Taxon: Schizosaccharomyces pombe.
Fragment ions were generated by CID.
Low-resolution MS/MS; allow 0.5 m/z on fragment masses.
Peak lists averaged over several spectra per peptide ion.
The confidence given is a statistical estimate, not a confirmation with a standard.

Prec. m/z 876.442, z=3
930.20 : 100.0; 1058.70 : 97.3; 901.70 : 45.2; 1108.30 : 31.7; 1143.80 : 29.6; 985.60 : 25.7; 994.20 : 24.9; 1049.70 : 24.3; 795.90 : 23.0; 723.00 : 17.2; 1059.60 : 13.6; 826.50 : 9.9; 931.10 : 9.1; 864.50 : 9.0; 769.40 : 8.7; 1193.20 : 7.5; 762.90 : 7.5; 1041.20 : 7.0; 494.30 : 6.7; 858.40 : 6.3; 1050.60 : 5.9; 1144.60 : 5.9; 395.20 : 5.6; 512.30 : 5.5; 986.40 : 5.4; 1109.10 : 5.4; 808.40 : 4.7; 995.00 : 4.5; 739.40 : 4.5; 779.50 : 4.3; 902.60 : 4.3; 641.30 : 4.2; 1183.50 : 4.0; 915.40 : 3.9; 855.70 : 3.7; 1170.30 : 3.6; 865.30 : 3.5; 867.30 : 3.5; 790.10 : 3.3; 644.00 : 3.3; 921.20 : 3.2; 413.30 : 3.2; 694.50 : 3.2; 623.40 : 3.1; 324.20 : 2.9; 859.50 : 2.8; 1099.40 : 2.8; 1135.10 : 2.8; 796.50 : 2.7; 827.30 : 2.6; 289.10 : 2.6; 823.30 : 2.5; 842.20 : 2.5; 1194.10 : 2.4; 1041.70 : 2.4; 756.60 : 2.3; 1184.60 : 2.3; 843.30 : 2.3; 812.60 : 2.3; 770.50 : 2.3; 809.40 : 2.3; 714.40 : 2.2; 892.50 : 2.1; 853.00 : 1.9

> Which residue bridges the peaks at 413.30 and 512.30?
They sit 99.00 apart, and that matches valine (V) (residue mass 99.07).

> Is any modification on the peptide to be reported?
None.

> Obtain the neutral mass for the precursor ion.
2626.304 Da [(m/z − 1.00728) × 3].

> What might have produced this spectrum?
  EIVAVEQGPFLGTSFHPELTADNR [0.99]

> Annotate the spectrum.
y2+	289.10
b3-H2O+	324.20
b4-H2O+	395.20
b4+	413.30
b5-H2O+	494.30
b5+	512.30
b6-H2O+	623.40
b6+	641.30
y12++	694.50
y13++	723.00
b7+	769.40
b7+ iso1	770.50
y22+++	795.90
b8-H2O+	808.40
b8+	826.50
y16++	901.70
y8+	915.40
y17++	930.20
y18++	994.20
y19-H2O++	1049.70
y19++	1058.70
y20++	1108.30
y21++	1143.80
b22++	1170.30
b11+	1183.50
b11+ iso1	1184.60
y22++	1193.20

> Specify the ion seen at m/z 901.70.
The peak at m/z 901.70 belongs to y16++, i.e. the last 16 residues (PFLGTSFHPELTADNR), charge 2+.